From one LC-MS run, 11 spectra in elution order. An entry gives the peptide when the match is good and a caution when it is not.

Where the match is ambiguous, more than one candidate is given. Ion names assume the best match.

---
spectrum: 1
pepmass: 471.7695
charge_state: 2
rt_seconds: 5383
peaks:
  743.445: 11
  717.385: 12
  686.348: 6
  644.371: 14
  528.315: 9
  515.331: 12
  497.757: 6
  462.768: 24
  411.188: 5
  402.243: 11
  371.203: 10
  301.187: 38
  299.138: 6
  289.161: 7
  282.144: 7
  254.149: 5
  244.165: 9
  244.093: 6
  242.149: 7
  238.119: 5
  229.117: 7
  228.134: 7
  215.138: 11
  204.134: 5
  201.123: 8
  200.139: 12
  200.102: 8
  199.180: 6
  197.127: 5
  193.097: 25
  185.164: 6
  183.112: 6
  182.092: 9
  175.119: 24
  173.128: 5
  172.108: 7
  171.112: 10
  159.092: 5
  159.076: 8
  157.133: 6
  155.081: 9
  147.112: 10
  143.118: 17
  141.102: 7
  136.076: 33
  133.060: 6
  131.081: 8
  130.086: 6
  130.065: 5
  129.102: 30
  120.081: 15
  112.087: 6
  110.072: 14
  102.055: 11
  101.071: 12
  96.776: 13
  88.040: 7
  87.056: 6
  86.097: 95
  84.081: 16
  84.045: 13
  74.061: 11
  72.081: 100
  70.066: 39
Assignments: y1 at 175.12, y2 at 289.16, y3 at 402.24, y4 at 515.33, y5 at 644.37, y6 at 743.45, b2 at 200.10, b2-H2O at 182.09, b3-NH3 at 282.14, b4-NH3 at 411.19, a1 at 101.07, a2 at 172.11, parent-H2O++ at 462.77, immonium V at 72.08, immonium E-H2O at 84.05, immonium L/I at 86.10, immonium N at 87.06, immonium E at 102.06, immonium R-NH3 at 112.09
Peptide: QAVELINR
Estimated confidence: confident, 99%
Alternative assignments: none
Modified residues: none
Backbone bonds with an ion: 6 of 7
Order taken from the database: Q1-A2

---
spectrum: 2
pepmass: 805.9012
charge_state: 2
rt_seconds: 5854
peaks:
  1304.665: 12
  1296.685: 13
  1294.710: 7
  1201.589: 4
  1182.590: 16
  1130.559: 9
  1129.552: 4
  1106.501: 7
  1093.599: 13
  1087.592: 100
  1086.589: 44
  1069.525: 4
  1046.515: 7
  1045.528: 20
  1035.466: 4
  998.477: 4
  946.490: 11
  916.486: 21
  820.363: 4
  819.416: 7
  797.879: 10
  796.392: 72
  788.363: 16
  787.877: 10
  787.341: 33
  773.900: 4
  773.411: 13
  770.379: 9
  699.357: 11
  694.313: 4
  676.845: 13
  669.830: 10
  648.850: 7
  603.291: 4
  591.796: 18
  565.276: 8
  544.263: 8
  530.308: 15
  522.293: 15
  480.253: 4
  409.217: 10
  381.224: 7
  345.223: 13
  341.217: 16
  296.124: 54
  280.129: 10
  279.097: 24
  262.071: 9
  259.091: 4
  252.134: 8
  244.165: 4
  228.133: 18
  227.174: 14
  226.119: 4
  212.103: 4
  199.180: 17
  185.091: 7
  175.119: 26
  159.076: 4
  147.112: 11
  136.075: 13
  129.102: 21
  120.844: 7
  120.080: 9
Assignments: y1 at 175.12, y4 at 530.31, y8 at 916.49, y9 at 1045.53, y10 at 1182.59, y10++ at 591.80, y12++ at 676.85, b5 at 565.28, b6 at 694.31, parent-H2O++ at 796.39
Peptide: EQGLHEGTIDQLNR selected as M+1
Estimated confidence: leaning, 80%
Alternative assignments: none

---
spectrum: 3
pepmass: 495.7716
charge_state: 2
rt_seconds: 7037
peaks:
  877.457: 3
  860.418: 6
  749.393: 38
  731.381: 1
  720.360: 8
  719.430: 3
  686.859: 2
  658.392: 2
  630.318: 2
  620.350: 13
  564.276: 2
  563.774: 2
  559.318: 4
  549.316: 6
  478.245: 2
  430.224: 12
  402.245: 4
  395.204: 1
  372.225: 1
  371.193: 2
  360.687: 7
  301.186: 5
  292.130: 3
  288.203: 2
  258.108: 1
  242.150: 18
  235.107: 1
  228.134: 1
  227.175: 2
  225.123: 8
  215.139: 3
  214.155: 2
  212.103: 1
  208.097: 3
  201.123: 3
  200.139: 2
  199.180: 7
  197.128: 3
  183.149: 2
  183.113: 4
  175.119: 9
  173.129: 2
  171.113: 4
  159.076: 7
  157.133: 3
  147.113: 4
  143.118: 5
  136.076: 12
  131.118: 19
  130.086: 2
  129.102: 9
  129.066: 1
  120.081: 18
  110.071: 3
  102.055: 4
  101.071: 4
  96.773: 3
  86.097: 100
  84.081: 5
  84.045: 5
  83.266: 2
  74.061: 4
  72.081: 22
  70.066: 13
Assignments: y1 at 175.12, y2 at 288.20, y3 at 402.25, y4 at 549.32, y5 at 620.35, y6 at 749.39, y7 at 877.46, b2 at 242.15, b3 at 371.19, y6-H2O at 731.38, y7-NH3 at 860.42, y7-H2O++ at 430.22, b2-NH3 at 225.12, a2 at 214.16, int(NL-CO) at 200.14, int(NL) at 228.13, int(QE) at 258.11, immonium E-H2O at 84.05, immonium L/I at 86.10, immonium Q at 101.07, immonium E at 102.06, immonium F at 120.08
Peptide: LQEAFNLR
Estimated confidence: confident, 99%
Alternative assignments: none
Modified residues: none
Backbone bonds with an ion: 7 of 7
Order taken from the database: none

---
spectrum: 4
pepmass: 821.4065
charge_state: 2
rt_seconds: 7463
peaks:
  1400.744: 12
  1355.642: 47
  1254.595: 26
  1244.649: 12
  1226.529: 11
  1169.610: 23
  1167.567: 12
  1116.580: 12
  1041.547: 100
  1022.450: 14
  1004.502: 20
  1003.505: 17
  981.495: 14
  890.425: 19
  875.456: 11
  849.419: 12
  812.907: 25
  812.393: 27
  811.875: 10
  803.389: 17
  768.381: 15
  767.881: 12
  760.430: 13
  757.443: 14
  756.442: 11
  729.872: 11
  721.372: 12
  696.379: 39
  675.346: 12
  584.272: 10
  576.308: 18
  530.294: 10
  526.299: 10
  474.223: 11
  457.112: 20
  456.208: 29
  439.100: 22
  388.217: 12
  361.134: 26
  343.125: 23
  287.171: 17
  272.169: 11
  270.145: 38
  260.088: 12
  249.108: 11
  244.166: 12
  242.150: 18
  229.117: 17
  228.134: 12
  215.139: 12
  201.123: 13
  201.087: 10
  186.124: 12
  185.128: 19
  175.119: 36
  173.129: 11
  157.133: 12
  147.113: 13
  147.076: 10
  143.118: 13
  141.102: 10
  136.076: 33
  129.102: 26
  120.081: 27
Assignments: y1 at 175.12, y5 at 576.31, y7 at 760.43, y8 at 875.46, y9 at 1004.50, y10 at 1167.57, y11 at 1254.60, y12 at 1355.64, b2 at 287.17, b3 at 388.22, b2-NH3 at 270.15, immonium Y at 136.08
Peptide: TK[Carbamidomethyl]TSYEDAINSLSR
Estimated confidence: tentative, 55%
Alternative assignments: [Carbamidomethyl]-TKTSYEDAINSLSR [doubtful, 20%]
The doubt is over which residue is modified.

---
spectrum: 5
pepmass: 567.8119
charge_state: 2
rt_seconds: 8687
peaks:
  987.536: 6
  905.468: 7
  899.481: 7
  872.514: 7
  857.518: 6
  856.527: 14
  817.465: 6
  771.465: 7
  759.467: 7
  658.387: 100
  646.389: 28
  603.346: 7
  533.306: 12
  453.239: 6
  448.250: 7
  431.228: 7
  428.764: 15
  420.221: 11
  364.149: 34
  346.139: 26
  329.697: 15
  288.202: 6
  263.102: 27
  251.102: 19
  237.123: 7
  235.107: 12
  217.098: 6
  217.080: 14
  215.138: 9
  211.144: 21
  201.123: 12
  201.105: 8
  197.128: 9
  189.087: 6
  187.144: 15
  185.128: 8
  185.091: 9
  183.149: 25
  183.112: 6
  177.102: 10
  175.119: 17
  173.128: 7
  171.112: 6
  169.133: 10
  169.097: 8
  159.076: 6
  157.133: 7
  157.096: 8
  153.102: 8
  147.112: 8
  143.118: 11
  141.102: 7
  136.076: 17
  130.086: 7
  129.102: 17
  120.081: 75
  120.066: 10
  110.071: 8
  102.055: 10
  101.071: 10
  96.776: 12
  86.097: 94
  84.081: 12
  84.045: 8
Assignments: y1 at 175.12, y4 at 448.25, y6 at 658.39, y6++ at 329.70, y7 at 771.47, y8 at 872.51, y9 at 987.54, b2 at 263.10, b3 at 364.15, y4-NH3 at 431.23, b3-H2O at 346.14, a2 at 235.11, int(LS-CO) at 173.13, int(LS-H2O) at 183.11, int(LP-CO) at 183.15, int(TL-CO) at 187.14, int(DT-CO) at 189.09, int(TL-H2O) at 197.13, int(LS) at 201.12, int(LP) at 211.14, int(TL) at 215.14, int(DT) at 217.08, immonium L/I at 86.10, immonium F at 120.08
Peptide: FDTLPLSSVR
Estimated confidence: confident, 99%
Alternative assignments: none
Modified residues: none
Backbone bonds with an ion: 6 of 9
Order taken from the database: P5-L6, S7-V9

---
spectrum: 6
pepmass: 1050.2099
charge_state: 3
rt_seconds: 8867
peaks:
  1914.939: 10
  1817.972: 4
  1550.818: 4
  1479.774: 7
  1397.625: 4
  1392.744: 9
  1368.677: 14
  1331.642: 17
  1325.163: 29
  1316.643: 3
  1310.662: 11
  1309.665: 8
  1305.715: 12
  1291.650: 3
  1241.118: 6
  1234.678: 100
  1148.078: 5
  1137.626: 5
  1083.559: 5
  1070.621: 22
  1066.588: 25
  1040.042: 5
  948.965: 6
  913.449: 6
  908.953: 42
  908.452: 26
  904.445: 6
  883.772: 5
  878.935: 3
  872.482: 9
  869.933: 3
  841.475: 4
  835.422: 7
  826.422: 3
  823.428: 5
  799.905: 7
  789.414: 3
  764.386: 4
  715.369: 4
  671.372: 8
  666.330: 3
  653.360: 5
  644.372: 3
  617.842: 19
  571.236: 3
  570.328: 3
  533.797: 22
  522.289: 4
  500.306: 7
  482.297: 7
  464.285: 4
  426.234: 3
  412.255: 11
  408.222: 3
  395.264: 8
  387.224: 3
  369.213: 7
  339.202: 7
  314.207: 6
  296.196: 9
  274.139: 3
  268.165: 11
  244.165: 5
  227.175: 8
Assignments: nothing assigned
Peptide: unidentified

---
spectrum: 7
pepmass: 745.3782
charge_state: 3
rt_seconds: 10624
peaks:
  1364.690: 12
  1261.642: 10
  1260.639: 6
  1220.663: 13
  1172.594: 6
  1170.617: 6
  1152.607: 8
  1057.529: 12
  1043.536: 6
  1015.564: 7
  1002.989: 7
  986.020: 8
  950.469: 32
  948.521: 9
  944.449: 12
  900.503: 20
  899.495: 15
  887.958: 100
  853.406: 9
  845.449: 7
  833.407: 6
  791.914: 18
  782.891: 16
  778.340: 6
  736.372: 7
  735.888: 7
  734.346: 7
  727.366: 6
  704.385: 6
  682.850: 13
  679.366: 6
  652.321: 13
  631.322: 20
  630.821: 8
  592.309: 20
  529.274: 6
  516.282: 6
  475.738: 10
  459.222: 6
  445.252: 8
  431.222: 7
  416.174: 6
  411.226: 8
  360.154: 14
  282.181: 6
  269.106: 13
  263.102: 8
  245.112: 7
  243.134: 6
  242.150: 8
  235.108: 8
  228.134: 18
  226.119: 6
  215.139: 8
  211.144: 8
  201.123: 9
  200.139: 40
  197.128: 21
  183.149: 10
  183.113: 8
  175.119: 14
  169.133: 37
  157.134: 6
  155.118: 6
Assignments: y1 at 175.12, y4 at 445.25, y6 at 631.32, y8 at 845.45, y10 at 1015.56, y11 at 1152.61, y13 at 1364.69, y13++ at 682.85, y15++ at 782.89, y17++ at 887.96, y19++ at 986.02, y20++ at 1043.54, b2 at 263.10, b3 at 360.15, b4 at 459.22, y7-NH3 at 727.37, b14-H2O++ at 736.37, a2 at 235.11, int(PLA) at 282.18, int(PLAE) at 411.23
Peptide: FDPVPLAEPDHGLTLADVNGR selected as M+1
Estimated confidence: confident, 99%
Alternative assignments: none
Modified residues: none
Backbone bonds with an ion: 12 of 20
Order taken from the database: P5-L6, A7-E8, P9-D10, G12-L13, T14-L15, A16-D17, V18-G20

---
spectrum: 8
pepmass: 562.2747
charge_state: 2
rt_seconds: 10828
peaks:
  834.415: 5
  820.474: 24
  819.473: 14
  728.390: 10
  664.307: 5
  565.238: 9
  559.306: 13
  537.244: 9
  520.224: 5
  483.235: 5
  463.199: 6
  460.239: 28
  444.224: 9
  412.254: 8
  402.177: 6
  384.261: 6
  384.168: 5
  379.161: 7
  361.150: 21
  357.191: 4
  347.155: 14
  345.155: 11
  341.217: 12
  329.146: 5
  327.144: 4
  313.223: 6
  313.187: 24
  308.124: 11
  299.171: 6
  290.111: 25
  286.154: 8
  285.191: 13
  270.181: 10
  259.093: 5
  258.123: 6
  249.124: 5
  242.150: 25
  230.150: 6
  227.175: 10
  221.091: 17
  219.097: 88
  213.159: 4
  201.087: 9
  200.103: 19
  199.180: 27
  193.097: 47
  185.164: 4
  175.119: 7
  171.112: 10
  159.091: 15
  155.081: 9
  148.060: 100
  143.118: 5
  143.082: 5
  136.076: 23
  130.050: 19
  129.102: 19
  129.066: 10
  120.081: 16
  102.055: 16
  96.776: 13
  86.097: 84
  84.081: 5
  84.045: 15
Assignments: y1 at 148.06, y2 at 219.10, y4 at 347.16, y5 at 460.24, y6 at 559.31, b2 at 221.09, b3 at 308.12, b4 at 379.16, b5 at 565.24, b6 at 664.31, b8 at 834.42, y1-H2O at 130.05, y2-H2O at 201.09, y4-H2O at 329.15, b3-H2O at 290.11, b4-H2O at 361.15, a2 at 193.10, a5 at 537.24, int(GA) at 129.07, int(AA) at 143.08, int(LG-CO) at 143.12, int(LG) at 171.11, int(VL-CO) at 185.16, int(GAA) at 200.10, int(VL) at 213.16, int(LGA) at 242.15, int(AW) at 258.12, int(VLG) at 270.18, int(WV) at 286.15, int(LGAA) at 313.19, int(SAW-H2O) at 327.14, int(VLGA) at 341.22, int(SAW) at 345.16, int(AWV) at 357.19, int(SAWV) at 444.22, immonium E-H2O at 84.05, immonium L/I at 86.10, immonium E at 102.06, immonium Y at 136.08, immonium W at 159.09
Peptide: GYSAWVLGAAE
Estimated confidence: confident, 99%
Alternative assignments: none
Modified residues: none
Backbone bonds with an ion: 9 of 10
Order taken from the database: G1-Y2

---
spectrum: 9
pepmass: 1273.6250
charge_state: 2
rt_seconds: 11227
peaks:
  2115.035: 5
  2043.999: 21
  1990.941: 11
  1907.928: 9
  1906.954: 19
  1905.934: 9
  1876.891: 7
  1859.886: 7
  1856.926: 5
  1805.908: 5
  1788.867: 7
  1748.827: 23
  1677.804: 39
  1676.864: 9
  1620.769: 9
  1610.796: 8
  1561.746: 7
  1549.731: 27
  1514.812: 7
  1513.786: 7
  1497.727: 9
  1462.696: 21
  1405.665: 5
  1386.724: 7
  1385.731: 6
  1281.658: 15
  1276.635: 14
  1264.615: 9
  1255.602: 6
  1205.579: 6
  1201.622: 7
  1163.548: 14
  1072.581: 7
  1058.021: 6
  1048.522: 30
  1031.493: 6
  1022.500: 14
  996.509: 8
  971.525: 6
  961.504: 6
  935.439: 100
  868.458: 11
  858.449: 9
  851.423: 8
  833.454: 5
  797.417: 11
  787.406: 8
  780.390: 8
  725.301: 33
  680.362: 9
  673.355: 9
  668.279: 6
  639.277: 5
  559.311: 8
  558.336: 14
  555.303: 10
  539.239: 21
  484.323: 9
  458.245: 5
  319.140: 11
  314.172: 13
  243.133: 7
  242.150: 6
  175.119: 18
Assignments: y1 at 175.12, y4 at 539.24, y5 at 668.28, y6 at 725.30, y8 at 935.44, y9 at 1048.52, y10 at 1163.55, y11 at 1276.64, y12 at 1405.67, y13 at 1462.70, y14 at 1549.73, y15 at 1620.77, y16 at 1677.80, y17 at 1748.83, y18 at 1876.89, y19 at 1990.94, b2 at 243.13, b3 at 314.17, b7 at 797.42, b8 at 868.46, b10 at 996.51, b15 at 1497.73, b16 at 1610.80, y9-NH3 at 1031.49, b7-NH3 at 780.39, b8-NH3 at 851.42, parent-NH3++ at 1264.62, int(LQ) at 242.15
Peptide: IEALQNQAGASGELDLPIGEGC[Carbamidomethyl]FR selected as M+1
Estimated confidence: confident, 99%
Alternative assignments: none
Modified residues: carbamidomethylation on C22
Backbone bonds with an ion: 18 of 23
Order taken from the database: I1-E2, L4-Q5, P17-I18, G21-F23

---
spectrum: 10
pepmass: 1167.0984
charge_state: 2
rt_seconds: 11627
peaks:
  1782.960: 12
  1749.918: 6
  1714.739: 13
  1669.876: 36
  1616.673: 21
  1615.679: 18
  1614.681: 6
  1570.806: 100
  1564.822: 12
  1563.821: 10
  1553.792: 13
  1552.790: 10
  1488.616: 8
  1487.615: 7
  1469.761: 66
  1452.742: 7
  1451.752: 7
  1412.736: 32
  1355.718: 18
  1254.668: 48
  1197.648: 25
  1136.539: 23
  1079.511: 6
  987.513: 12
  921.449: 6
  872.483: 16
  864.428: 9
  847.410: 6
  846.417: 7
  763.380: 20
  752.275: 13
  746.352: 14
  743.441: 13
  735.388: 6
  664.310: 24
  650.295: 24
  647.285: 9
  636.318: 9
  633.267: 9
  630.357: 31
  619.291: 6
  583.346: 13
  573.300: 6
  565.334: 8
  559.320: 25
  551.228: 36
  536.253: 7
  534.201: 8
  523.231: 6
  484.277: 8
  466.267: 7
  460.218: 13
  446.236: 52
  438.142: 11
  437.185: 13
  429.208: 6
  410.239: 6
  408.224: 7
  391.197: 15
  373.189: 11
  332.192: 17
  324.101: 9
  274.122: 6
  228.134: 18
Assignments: y3 at 332.19, y4 at 446.24, y5 at 559.32, y6 at 630.36, y7 at 743.44, y8 at 872.48, y9 at 987.51, y11 at 1197.65, y12 at 1254.67, y13 at 1355.72, y14 at 1412.74, y15 at 1469.76, y15++ at 735.39, y16 at 1570.81, y17 at 1669.88, y18 at 1782.96, b2 at 228.13, b3 at 391.20, b4 at 551.23, b5 at 664.31, b6 at 763.38, b7 at 864.43, b8 at 921.45, b10 at 1079.51, b11 at 1136.54, y4-NH3 at 429.21, y15-H2O at 1451.75, y15-NH3 at 1452.74, y16-H2O at 1552.79, y16-NH3 at 1553.79, b3-H2O at 373.19, b4-NH3 at 534.20, b5-NH3 at 647.29, b6-NH3 at 746.35, b7-H2O at 846.42, a4 at 523.23, a5 at 636.32, int(C[Carbamidomethyl]L) at 274.12, int(YC[Carbamidomethyl]) at 324.10, int(YC[Carbamidomethyl]L) at 437.19, int(NYC[Carbamidomethyl]) at 438.14, int(YC[Carbamidomethyl]LV) at 536.25
Peptide: INYC[Carbamidomethyl]LVTGGTGPLDELAINGQK
Estimated confidence: confident, 99%
Alternative assignments: none
Modified residues: carbamidomethylation on C4
Backbone bonds with an ion: 17 of 21
Order taken from the database: I1-N2, P12-L13, G20-K22

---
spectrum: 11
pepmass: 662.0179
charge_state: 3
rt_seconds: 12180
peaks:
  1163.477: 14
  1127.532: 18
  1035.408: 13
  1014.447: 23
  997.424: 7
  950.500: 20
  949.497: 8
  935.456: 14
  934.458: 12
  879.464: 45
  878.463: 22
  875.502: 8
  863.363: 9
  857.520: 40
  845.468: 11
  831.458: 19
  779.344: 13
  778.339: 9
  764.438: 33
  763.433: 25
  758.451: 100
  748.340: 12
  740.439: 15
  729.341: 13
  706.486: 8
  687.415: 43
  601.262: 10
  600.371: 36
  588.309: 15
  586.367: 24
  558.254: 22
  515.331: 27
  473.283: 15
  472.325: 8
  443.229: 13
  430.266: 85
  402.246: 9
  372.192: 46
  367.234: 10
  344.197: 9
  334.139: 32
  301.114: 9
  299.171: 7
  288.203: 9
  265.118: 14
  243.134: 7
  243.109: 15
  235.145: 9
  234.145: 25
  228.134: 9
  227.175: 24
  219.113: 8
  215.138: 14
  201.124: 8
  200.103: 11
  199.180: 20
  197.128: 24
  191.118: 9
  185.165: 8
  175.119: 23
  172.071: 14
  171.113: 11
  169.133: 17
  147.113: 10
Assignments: y1 at 175.12, y2 at 288.20, y4 at 473.28, y5 at 588.31, y6 at 748.34, y7 at 863.36, y9 at 1035.41, y11 at 1163.48, b2 at 227.18, b7 at 706.49, a2 at 199.18
Peptide: LLIPVIGIGAGDDC[Carbamidomethyl]DGQIR selected as M+2
Estimated confidence: fairly confident, 90%
Alternative assignments: none
Modified residues: carbamidomethylation on C14
Backbone bonds with an ion: 10 of 18
Order taken from the database: I3-G7, G9-A10, G11-D12, G16-Q17

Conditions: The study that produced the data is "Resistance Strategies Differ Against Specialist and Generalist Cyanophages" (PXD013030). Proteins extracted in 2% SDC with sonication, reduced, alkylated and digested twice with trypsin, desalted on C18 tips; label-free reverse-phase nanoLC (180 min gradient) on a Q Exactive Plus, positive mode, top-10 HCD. The peptides result from digestion with trypsin. Which fragmentation method? HCD.